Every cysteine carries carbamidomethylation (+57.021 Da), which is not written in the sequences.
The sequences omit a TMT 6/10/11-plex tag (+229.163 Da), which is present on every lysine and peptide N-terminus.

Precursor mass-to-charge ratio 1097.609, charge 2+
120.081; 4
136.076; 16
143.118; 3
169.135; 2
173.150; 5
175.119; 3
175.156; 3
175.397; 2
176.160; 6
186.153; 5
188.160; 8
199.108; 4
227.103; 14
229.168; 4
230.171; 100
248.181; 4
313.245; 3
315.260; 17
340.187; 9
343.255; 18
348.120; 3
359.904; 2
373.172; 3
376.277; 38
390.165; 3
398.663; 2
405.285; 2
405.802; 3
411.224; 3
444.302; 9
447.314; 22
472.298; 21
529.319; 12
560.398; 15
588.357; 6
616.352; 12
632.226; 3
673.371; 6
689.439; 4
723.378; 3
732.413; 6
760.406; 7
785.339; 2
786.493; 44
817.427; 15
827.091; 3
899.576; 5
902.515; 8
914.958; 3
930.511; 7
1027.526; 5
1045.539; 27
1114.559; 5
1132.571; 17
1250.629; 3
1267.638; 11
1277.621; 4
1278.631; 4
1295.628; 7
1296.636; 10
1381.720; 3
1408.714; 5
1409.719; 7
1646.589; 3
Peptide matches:
1) LEGSGSGLDSYLPELAK, probability 0.99
Mods: only the fixed ones
Chemical formula: C92[13C]8H162N20[15N]2O32
Calculated mass: 2193.1935 Da
Explained intensity: 85%
Backbone bonds with an ion: 16 of 16
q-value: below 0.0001
Protein: Dedicator of cytokinesis protein 9 (Dock9, Q8BIK4)
Species: Mus musculus
Observed mass: 2193.203 Da
Explained peaks: 376.277 y1, 447.314 y2, 560.398 y3, 689.439 y4, 786.493 y5, 899.576 y6, 343.255 b1, 472.298 b2, 529.319 b3, 616.352 b4, 673.371 b5, 760.406 b6, 817.427 b7, 930.511 b8, 1045.539 b9, 1132.571 b10, 1295.628 b11, 1408.714 b12, 1027.526 b9-H2O, 1114.559 b10-H2O, 1277.621 b11-H2O, 315.260 a1, 444.302 a2, 588.357 a4, 732.413 a6, 902.515 a8, 1267.638 a11, 199.108 PE-CO internal, 227.103 PE internal, 340.187 LPE internal, 373.172 SGLD internal, 411.224 PELA internal, 136.076 immonium Y, 230.171 intact tag, 1278.631 b11-H2O M+1, 1296.636 b11 M+1, 1409.719 b12 M+1

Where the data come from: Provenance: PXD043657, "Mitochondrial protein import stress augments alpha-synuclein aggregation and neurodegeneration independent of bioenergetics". This sample is of Mus musculus origin. Sample details: material: spinal cord, Triton X-100 insoluble fraction; extract: 0.5% Triton X-100 insoluble fraction. The sample was digested using trypsin. Spectra from Orbitrap Fusion Lumos.